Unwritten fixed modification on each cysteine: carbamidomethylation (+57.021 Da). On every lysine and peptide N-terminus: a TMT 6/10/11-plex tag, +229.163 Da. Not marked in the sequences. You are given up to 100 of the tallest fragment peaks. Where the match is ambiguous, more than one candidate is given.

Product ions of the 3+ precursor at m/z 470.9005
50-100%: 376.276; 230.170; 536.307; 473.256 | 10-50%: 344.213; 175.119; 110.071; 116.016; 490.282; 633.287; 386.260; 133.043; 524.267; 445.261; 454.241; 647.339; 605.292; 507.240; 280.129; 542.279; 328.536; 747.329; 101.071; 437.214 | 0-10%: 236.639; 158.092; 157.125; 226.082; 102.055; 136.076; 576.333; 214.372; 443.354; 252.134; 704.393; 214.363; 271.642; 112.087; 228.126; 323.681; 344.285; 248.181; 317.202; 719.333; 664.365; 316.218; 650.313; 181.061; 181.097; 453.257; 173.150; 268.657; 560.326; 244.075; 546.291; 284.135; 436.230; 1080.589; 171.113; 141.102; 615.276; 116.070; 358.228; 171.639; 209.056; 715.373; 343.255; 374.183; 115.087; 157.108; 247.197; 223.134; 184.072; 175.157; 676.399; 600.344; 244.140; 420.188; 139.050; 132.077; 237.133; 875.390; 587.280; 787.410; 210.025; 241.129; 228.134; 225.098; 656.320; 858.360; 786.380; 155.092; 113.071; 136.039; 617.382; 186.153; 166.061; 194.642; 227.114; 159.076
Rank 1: NECNQCK - 99%
Elemental formula: C50[13C]8H97N15[15N]2O19S2; Calculated monoisotopic mass: 1409.6797 Da; Precursor error: -0.0 ppm; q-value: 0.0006; Organism: Homo sapiens; Observed mass: 1409.680 Da
Peaks accounted for: 101.071 Imm-Q, 102.055 Imm-E, 133.043 Imm-C(cam), 230.170 intact tag, 268.657 y2^2, 316.218 a1, 344.213 b1, 376.276 y1, 445.261 a2, 473.256 b2, 536.307 y2, 605.292 a3, 615.276 b3-H2O, 633.287 b3, 647.339 y3-NH3, 664.365 y3, 719.333 a4, 747.329 b4, 858.360 b5-NH3, 875.390 b5

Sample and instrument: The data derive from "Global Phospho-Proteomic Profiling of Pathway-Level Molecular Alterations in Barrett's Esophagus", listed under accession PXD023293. The sample was prepared from Homo sapiens. The sample: material: esophageal biopsy; multiplexed: Barrett's esophagus, paired adjacent normal and non-Barrett's control biopsies. Protease used: trypsin. The instrument was Q Exactive HF-X. Fragment peaks have been charge-reduced to 1+ wherever their charge could be determined.